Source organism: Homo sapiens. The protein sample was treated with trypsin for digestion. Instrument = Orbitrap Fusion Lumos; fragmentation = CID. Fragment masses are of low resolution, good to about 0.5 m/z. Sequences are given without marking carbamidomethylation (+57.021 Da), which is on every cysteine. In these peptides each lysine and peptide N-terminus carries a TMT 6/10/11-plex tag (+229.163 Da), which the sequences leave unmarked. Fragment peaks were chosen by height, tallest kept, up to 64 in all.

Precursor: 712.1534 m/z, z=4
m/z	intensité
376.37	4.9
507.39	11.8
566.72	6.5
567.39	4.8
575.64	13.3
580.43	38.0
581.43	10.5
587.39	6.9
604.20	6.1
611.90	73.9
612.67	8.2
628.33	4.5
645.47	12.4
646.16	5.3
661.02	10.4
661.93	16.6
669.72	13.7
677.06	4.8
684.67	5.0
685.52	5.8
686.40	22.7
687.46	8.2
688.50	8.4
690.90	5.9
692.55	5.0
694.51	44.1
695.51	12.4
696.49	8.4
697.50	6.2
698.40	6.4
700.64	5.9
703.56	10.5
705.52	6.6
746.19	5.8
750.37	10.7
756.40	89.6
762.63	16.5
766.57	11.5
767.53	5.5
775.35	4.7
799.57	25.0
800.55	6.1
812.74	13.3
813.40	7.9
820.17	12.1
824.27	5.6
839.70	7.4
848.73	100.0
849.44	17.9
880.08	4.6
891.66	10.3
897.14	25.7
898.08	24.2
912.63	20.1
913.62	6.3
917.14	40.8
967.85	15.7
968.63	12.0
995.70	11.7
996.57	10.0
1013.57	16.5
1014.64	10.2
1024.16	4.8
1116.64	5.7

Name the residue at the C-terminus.
K, that is, lysine.

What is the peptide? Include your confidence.
EEVVLLTHGDSVDKVADGFK
Assignment confidence: 99%

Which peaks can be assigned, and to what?
376.37 y1 | 580.43 y3 | 581.43 y3 M+1 | 587.39 b3 | 611.90 y13+++ or y7++ | 645.47 y14+++ | 661.93 b10++ | 669.72 y8++ | 686.40 b4 | 687.46 b4 M+1 | 694.51 b15+++ | 705.52 b11++ | 756.40 b17+++ | 762.63 y10++ | 766.57 y5 | 767.53 y5 M+1 | 799.57 b5 | 800.55 b5 M+1 | 812.74 b13++ | 820.17 y11++ | 848.73 y12++ | 912.63 b6 | 913.62 b6 M+1 | 917.14 y13++ | 967.85 y14++ | 995.70 b7-H2O | 1013.57 b7 | 1014.64 b7 M+1 | 1024.16 y15++